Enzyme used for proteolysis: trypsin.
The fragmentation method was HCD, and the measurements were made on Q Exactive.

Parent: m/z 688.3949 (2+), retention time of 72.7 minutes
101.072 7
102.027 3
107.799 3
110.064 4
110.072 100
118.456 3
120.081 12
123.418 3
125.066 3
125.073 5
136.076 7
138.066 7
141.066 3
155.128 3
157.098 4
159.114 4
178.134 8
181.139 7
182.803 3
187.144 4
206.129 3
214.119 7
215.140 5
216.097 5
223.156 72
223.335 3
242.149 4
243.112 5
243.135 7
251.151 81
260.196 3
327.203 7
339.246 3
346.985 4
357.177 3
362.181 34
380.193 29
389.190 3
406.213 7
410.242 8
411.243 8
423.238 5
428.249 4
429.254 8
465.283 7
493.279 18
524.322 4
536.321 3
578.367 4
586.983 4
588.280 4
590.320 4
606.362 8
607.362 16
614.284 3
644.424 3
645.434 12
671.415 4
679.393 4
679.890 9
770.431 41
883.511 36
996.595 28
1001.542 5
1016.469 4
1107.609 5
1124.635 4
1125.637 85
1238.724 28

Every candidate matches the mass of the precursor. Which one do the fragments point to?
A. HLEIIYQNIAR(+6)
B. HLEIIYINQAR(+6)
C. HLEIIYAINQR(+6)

The peptide is HLEIIYAINQR(+6) (C). b and y ions matched to peaks: 11 for A, 11 for B and 13 for C.

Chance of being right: 99%
Fragment matches:
101.07	imm Q
110.07	imm H
136.08	imm Y
181.14	y1
215.14	LE-CO internal
223.16	a2
243.14	LE internal
251.15	b2
362.18	b3-H2O
380.19	b3
406.21	y3-NH3
423.24	y3
465.28	a4
493.28	b4
536.32	y4
578.37	a5
606.36	b5
607.36	y5
679.39	precursor-H2O 2+
770.43	y6
883.51	y7
996.60	y8
1125.64	y9
1238.72	y10